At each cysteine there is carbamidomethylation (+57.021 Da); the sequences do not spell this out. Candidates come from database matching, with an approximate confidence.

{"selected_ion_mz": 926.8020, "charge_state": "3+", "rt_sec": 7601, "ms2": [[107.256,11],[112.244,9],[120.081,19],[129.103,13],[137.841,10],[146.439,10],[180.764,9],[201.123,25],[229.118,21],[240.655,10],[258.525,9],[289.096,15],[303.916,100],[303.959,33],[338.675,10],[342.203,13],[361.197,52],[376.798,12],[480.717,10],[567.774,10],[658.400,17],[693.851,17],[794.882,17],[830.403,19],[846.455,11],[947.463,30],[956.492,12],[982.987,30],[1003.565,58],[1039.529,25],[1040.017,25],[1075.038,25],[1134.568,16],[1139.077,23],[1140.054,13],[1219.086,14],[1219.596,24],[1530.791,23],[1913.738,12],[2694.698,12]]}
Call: DILCQALAAYAAACQAAGIKIEDWR
Posterior probability: 90%
PTMs: only the fixed ones
Molecular formula: C121H192N34O37S2
Theoretical neutral mass: 2777.3629 Da
Share of listed intensity explained: 39%
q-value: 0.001
Observed mass: 2777.384 Da
Peaks accounted for:
361.197 → y2
947.463 → y17^2+
982.987 → y18^2+
201.123 → a2
1075.038 → y20^2+
1039.529 → y19^2+
1219.596 → y22^2+ isotope
1139.077 → y21^2+
229.118 → b2
830.403 → y15^2+
1219.086 → y22^2+
342.203 → b3
956.492 → b9
846.455 → y6

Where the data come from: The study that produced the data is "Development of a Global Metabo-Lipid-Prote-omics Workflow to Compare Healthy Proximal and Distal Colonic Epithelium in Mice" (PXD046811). Sample species: Mus musculus. The sample: genotype: wild type; health: healthy. Proteins were digested with trypsin. Peptides were fragmented with HCD and the spectra were recorded on Q Exactive HF-X.